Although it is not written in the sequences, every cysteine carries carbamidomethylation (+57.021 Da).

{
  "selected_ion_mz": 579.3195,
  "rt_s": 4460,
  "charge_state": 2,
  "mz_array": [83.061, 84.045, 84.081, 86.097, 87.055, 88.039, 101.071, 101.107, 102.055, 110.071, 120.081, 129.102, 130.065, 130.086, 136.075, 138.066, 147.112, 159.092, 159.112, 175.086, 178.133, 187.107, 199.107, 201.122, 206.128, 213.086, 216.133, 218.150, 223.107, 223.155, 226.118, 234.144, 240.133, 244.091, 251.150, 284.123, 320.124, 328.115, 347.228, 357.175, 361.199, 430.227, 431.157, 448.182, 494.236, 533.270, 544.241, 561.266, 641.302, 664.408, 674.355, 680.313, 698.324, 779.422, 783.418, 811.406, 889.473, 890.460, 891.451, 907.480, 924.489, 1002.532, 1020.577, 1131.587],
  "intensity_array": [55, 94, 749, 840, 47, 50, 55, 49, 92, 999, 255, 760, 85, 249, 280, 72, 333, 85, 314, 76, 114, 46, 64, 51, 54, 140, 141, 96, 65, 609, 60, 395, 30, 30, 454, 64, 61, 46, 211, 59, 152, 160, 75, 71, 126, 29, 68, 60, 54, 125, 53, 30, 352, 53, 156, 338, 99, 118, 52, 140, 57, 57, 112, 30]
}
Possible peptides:
- HLQDFGILSK	99%
PTMs: none; Elemental formula: C53H84N14O15; Theoretical neutral mass: 1156.6241 Da; Error: +0.3 ppm; Backbone bonds with an ion: 9 of 9; Order not shown by the fragments: none
Fragment matches: 84.045 imm(Q-17); 84.081 imm(K-17); 86.097 imm(L/I); 88.039 imm(D); 101.071 imm(Q); 101.107 imm(K); 110.071 imm(H); 120.081 imm(F); 129.102 y1-18; 130.086 y1-17; 147.112 y1; 201.122 LS internal; 216.133 y2-18; 223.155 a2; 234.144 y2; 244.091 QD internal; 251.150 b2; 320.124 DFG internal; 347.228 y3; 357.175 LQD internal; 361.199 b3-18; 448.182 QDFG internal; 494.236 b4; 641.302 b5; 664.408 y6; 680.313 b6-18; 698.324 b6; 779.422 y7; 811.406 b7; 889.473 y8-18; 890.460 y8-17; 907.480 y8; 924.489 b8; 1020.577 y9

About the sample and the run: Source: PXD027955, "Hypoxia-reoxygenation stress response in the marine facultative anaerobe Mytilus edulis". Source species: Mytilus edulis. Sample conditions: material: digestive gland mitochondria; extract: phosphoprotein enrichment; treatment: normoxic control. enzyme=trypsin. Instrument for these spectra: Q Exactive.